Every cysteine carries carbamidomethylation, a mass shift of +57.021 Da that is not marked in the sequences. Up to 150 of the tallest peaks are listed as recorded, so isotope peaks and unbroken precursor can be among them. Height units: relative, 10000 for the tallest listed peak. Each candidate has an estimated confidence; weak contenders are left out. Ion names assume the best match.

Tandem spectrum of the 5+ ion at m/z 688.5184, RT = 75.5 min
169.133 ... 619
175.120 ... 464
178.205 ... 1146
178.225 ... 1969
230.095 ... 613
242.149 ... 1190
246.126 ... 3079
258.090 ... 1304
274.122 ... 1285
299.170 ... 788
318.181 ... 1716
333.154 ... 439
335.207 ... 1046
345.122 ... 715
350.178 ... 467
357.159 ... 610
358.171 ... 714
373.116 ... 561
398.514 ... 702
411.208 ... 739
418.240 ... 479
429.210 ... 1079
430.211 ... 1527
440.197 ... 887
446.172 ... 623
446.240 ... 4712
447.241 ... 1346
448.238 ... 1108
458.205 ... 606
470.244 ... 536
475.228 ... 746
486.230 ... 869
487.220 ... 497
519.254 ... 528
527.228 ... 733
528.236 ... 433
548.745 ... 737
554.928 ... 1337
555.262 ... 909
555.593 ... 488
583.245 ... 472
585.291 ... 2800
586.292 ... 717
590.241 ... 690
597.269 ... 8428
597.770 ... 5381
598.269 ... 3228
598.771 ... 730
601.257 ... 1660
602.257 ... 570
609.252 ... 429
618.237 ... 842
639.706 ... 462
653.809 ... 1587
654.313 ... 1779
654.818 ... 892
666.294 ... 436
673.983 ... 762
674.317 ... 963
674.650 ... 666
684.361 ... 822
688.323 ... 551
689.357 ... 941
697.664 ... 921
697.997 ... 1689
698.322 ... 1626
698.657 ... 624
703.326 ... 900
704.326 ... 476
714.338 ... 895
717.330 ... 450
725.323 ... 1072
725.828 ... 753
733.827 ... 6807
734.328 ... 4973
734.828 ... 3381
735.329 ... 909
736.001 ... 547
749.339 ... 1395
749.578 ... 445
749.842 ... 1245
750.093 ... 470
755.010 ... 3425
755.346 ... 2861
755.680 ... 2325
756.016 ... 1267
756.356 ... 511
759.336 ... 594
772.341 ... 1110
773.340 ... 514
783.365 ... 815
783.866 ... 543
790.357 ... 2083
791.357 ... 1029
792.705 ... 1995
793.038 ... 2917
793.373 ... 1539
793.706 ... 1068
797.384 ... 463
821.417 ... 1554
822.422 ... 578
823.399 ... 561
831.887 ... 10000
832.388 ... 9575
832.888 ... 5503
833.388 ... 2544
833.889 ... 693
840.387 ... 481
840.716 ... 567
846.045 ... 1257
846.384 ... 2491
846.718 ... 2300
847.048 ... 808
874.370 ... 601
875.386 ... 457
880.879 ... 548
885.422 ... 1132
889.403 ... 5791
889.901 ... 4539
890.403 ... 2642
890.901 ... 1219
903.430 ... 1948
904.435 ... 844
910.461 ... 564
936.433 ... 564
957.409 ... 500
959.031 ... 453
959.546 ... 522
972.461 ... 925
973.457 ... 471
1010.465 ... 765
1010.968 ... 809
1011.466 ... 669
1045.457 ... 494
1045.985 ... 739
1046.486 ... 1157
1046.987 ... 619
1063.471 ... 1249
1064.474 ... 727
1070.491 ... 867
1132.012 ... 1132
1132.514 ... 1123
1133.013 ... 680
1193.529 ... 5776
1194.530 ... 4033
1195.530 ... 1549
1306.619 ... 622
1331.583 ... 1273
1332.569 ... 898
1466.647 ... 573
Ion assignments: 175.120 y1; 448.238 y3; 585.291 y4; 684.361 y5; 821.417 y6; 411.208 y6^2; 936.433 y7; 548.745 y8^2; 1193.529 y9; 597.269 y9^2; 398.514 y9^3; 1306.619 y10; 653.809 y10^2; 1466.647 y11; 733.827 y11^2; 783.365 y12^2; 831.887 y13^2; 554.928 y13^3; 889.403 y14^2; 1010.465 y15^2; 673.983 y15^3; 1045.985 y16^2; 697.664 y16^3; 736.001 y17^3; 1132.012 y18^2; 755.010 y18^3; 792.705 y19^3; 846.045 y20^3; 318.181 b3; 446.240 b4; 703.326 b6; 790.357 b7; 903.430 b8; 1063.471 b9; 725.323 y11-NH3^2; 880.879 y14-NH3^2; 429.210 b4-NH3; 772.341 b7-H2O; 885.422 b8-H2O; 1045.457 b9-H2O; 1331.583 b12-NH3; 230.095 int(PC-CO); 242.149 int(IQ); 246.126 int(IC-CO); 258.090 int(PC); 274.122 int(IC); 299.170 int(GIQ); 345.122 int(PCS); 357.159 int(PVC); 358.171 int(K[GG]D); 373.116 int(PCD); 446.172 int(CLGD); 458.205 int(PCSI); 470.244 int(PVCL); 486.230 int(GDAK[GG]); 618.237 int(PCSIC); 447.241 b4+i; 555.262 y13^3+i; 555.593 y13^3+2i; 586.292 y4+i; 597.770 y9^2+i; 598.269 y9^2+2i; 598.771 y9^2+3i; 654.313 y10^2+i; 654.818 y10^2+2i; 674.317 y15^3+i; 674.650 y15^3+2i; 697.997 y16^3+i; 704.326 b6+i; 725.828 y11-NH3^2+i; 734.328 y11^2+i; 734.828 y11^2+2i; 735.329 y11^2+3i; 755.346 y18^3+i; 755.680 y18^3+2i; 756.016 y18^3+3i; 773.340 b7-H2O+i; 783.866 y12^2+i; 791.357 b7+i; 793.038 y19^3+i; 793.373 y19^3+2i; 793.706 y19^3+3i; 822.422 y6+i; 832.388 y13^2+i; 832.888 y13^2+2i; 833.388 y13^2+3i; 846.384 y20^3+i; 846.718 y20^3+2i; 847.048 y20^3+3i; 889.901 y14^2+i; 890.403 y14^2+2i; 890.901 y14^2+3i; 904.435 b8+i; 1010.968 y15^2+i; 1011.466 y15^2+2i; 1046.486 y16^2+i; 1046.987 y16^2+2i; 1064.474 b9+i; 1132.514 y18^2+i; 1133.013 y18^2+2i; 1194.530 y9+i; 1195.530 y9+2i
Peptide: FGIQPCSICLGDAK[GG]DPVCLPCDHVHCLR (confidence 99%)
Modifications: a diglycine remnant of ubiquitin on K14
Formula: C144H228N44O44S5
Calculated mass: 3437.5560 Da
Explained intensity: 84%
Backbone bonds with an ion: 23 of 27
Source protein: E3 ubiquitin-protein ligase RNF213 (RNF213, Q63HN8)
Protein's organism: Homo sapiens

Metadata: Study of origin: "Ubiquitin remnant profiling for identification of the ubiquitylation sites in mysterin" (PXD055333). The sample material stems from Homo sapiens. Conditions of this sample: strain: HEK293T; material: cells; genotype: mysterin wild type overexpression; extract: K-ε-GG ubiquitin remnant peptide enrichment. The digest was prepared with trypsin. MS2 spectra: HCD, acquired on Orbitrap Fusion Lumos.